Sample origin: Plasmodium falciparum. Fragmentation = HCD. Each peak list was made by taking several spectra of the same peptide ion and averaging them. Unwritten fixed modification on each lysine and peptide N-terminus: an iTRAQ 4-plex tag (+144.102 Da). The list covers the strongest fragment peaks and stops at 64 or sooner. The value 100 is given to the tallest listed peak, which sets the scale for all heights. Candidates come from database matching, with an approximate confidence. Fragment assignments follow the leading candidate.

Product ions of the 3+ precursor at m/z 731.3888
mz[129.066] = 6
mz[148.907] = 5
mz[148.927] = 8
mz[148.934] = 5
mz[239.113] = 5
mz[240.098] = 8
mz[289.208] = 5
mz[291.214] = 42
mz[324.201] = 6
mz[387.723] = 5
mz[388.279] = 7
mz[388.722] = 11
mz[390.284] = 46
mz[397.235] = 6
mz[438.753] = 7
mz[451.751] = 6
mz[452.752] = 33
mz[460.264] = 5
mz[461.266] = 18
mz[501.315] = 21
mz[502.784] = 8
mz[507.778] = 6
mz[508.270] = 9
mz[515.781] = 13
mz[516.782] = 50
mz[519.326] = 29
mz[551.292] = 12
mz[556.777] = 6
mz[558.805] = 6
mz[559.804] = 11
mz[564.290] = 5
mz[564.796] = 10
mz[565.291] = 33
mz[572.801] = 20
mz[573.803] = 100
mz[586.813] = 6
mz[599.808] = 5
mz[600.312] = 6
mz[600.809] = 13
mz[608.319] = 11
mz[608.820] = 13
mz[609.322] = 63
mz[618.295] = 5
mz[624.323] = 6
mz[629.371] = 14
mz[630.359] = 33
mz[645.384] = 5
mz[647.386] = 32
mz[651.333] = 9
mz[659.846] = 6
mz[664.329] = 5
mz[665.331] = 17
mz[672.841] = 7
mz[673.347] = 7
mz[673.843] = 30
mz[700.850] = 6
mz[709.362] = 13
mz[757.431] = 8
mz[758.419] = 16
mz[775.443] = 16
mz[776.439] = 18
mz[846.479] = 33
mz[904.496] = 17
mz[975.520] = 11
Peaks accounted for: [(291.214, "y(1)"), (390.284, "y(2)"), (519.326, "y(3)"), (775.443, "y(5)"), (846.479, "y(6)"), (975.520, "y(7)"), (324.201, "b(3)++"), (776.439, "b(4)"), (388.722, "b(4)++"), (904.496, "b(5)"), (452.752, "b(5)++"), (516.782, "b(6)++"), (573.803, "b(7)++"), (609.322, "b(8)++"), (673.843, "b(9)++"), (709.362, "b(10)++"), (501.315, "y(3)-H2O"), (629.371, "y(4)-H2O"), (757.431, "y(5)-H2O"), (507.778, "b(6)-H2O++"), (508.270, "b(6)-NH3++"), (564.796, "b(7)-H2O++"), (565.291, "b(7)-NH3++"), (600.312, "b(8)-H2O++"), (600.809, "b(8)-NH3++"), (665.331, "b(9)-NH3++"), (700.850, "b(10)-NH3++")]
Ranked matches:
  KTEEQQNAEAQQEVK (almost certain)
PTMs: only the fixed ones
Theoretical neutral mass: 2191.1446 Da
Explained intensity: 66%
Cleavages seen: 11 of 14